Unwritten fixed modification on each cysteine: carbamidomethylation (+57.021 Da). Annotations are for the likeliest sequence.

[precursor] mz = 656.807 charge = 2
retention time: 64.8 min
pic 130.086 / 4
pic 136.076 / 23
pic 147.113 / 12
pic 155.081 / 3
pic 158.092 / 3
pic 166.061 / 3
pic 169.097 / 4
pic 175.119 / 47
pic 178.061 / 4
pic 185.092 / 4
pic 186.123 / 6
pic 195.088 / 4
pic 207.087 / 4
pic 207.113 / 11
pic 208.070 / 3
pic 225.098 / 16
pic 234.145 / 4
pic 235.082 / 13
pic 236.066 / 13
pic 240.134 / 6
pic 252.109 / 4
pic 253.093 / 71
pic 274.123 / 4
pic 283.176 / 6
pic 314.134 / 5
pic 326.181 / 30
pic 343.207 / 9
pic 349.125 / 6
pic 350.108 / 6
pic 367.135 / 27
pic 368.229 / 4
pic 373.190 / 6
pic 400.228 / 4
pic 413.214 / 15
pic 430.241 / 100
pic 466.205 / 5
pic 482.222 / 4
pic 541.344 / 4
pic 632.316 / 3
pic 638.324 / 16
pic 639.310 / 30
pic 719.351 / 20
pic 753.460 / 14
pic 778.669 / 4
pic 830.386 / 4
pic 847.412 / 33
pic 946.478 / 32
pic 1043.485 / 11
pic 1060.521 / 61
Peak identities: y(1) +R 175.119, y(4) +YFF 632.316, y(5) +S 719.351, y(6) +Q 847.412, y(7) +V 946.478, y(8) +N 1060.521, b(2) +DH 253.093, b(3) +N 367.135, b(4) +V 466.205, y(1)-NH3 158.092, y(6)-NH3 830.386, y(8)-NH3 1043.485, b(2)-H2O 235.082, b(3)-H2O 349.125, b(3)-NH3 350.108, a(2) 225.098, internal HN 252.109, imm Y 136.076
Candidate sequences:
- DHNVQSYFFR: 99%
Backbone bonds with an ion: 6 of 9
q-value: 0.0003
From protein: Glucose-1-phosphate adenylyltransferase (KK1_007900, A0A151U798)
Position in protein: 342-351
Protein's organism: Cajanus cajan

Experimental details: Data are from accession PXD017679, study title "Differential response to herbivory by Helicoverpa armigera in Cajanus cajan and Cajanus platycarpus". organism=Cajanus cajan. Conditions of this sample: material: leaf. Protease used: trypsin. MS used: Q Exactive HF.